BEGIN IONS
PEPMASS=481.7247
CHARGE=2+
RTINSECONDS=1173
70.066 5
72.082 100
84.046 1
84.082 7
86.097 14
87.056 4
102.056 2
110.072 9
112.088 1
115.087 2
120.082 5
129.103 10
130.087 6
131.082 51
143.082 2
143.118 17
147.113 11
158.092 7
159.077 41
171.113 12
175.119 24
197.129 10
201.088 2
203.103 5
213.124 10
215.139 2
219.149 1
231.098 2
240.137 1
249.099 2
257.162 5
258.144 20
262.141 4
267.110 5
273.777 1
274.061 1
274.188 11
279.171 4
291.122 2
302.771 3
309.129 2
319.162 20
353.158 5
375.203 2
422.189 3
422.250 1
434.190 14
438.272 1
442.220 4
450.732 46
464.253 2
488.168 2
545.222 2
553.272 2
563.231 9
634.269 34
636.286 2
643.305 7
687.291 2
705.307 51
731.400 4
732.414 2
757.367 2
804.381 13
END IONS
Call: SAVAAEDGDK, very high
Modified residues: none
Precursor error: -0.4 ppm
Explained intensity: 67%
Bonds covered: 8 of 9
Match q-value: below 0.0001
Protein: EG:100G10.7 protein (Spg7, O76867)
Location: 116-125
Taxon: Drosophila melanogaster
Order not shown by the fragments: S1-A2
Peaks accounted for: 72.082: Imm-V, 705.307: y7, 131.082: a2, 159.077: b2, 634.269: y6, 319.162: y3, 258.144: b3, 143.118: internal-AV-CO, 434.190: y4, 804.381: y8, 171.113: internal-AV, 147.113: y1, 129.103: y1-H2O, 563.231: y5, 84.082: Imm-K-NH3, 130.087: y1-NH3, 353.158: y7++, 262.141: y2, 143.082: internal-AA, 115.087: internal-AA-CO, 201.088: internal-AE, 102.056: Imm-E, 545.222: y5-H2O, 687.291: y7-H2O, 84.046: Imm-E-H2O, 240.137: b3-H2O

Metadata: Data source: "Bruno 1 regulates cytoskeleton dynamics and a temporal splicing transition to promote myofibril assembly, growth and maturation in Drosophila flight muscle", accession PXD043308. Organism(s): Drosophila melanogaster. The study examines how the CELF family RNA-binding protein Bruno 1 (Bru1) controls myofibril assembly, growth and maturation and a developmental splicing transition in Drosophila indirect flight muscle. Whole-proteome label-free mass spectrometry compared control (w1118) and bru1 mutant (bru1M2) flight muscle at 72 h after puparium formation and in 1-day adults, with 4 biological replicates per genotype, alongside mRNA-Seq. The sample: material: flight muscle. Digestion: trypsin. The fragmentation method was HCD, and the measurements were made on Q Exactive HF.